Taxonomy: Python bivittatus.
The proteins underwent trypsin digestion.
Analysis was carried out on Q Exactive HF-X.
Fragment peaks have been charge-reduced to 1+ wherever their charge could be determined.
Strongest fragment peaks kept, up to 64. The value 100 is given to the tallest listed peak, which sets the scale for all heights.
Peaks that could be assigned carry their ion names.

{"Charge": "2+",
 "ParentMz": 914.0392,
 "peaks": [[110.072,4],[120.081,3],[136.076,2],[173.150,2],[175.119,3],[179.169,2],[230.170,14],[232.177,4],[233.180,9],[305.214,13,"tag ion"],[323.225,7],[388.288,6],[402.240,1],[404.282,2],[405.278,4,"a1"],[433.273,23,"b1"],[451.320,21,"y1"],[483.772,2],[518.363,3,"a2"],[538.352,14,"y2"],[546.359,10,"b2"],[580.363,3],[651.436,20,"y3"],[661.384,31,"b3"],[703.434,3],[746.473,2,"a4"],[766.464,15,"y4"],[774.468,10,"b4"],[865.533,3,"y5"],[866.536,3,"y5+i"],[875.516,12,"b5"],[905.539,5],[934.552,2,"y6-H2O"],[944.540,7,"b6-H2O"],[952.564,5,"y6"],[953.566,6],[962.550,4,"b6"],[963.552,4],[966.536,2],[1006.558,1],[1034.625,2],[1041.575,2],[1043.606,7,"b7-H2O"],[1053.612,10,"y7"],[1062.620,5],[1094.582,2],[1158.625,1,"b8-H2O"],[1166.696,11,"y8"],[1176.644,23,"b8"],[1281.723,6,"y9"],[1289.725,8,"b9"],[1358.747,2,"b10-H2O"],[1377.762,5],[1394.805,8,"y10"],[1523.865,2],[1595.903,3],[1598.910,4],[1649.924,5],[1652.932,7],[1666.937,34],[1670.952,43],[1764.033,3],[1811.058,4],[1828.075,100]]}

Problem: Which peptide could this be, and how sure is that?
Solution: (+304.21)-QLDLTSVDLSK(+304.21) 0.99

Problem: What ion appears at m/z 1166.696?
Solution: The ion y8 gives the peak at m/z 1166.696; it corresponds to the last 8 residues (LTSVDLSK), charge 1+.

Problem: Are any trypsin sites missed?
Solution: No.